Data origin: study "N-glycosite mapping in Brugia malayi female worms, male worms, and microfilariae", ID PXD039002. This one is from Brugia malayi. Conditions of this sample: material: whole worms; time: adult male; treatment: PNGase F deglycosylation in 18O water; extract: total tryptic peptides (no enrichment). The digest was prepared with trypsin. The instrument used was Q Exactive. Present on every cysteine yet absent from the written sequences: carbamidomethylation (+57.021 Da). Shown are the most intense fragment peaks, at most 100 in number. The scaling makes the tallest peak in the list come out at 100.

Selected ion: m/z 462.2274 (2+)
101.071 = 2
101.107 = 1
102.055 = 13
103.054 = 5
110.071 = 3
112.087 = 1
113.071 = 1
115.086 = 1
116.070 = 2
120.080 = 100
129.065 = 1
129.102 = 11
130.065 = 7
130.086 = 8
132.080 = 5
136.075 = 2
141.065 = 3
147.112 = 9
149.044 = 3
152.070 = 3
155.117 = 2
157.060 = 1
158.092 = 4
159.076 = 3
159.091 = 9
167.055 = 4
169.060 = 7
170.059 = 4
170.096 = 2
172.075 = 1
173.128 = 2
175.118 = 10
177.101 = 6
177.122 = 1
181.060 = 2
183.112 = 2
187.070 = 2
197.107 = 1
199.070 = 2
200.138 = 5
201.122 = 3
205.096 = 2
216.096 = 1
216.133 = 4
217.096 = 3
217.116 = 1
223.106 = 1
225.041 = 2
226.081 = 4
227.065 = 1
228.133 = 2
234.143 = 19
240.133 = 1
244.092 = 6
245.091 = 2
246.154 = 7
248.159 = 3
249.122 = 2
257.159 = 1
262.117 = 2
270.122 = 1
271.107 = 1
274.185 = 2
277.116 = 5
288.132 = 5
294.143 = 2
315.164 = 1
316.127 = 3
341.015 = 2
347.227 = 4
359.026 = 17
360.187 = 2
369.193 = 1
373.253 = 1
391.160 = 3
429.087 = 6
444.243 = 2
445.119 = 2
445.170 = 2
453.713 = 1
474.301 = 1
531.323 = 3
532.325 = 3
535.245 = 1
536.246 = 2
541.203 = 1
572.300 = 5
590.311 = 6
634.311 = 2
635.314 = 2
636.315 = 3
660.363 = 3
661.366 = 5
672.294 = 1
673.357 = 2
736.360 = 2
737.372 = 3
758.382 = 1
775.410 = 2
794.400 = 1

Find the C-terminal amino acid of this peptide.
K, that is, lysine.

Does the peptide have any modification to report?
Modifications to report: none.

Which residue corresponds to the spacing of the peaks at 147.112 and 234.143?
The spacing of 87.031 matches serine (S), whose residue mass is 87.032.

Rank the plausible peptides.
{"EGFENISK": 0.99}

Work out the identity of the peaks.
- immonium K, 101.107
- a1+, 102.055
- immonium F, 120.080
- y1-H2O+, 129.102
- y1-NH3+, 130.086
- y1+, 147.112
- a2+, 159.076
- b2-H2O+, 169.060
- int(IS-CO), 173.128
- int(GF-CO), 177.101
- int(IS-H2O), 183.112
- b2+, 187.070
- int(NI-CO), 200.138
- int(IS), 201.122
- int(GF), 205.096
- int(EN-CO), 216.096
- y2-H2O+, 216.133
- y2-NH3+, 217.116
- int(EN-H2O), 226.081
- int(NI), 228.133
- y2+, 234.143
- int(EN), 244.092
- int(FE-CO), 249.122
- int(FE), 277.116
- int(NIS), 315.164
- b3-H2O+, 316.127
- y3+, 347.227
- y6-H2O++, 360.187
- y6++, 369.193
- y4-NH3+, 444.243
- b4-H2O+, 445.170
- prec-NH3++, 453.713
- y5-H2O+, 572.300
- y5+, 590.311
- b6-H2O+, 672.294
- y6+, 737.372
- y7+, 794.400
Probably co-isolated: FNEGTVVR, 2+, precursor 461.24. Ions: y1+ 175.118, b2+ 262.117, y2+ 274.185, y3+ 373.253, b3+ 391.160, y4+ 474.301, y5+ 531.323, y6+ 660.363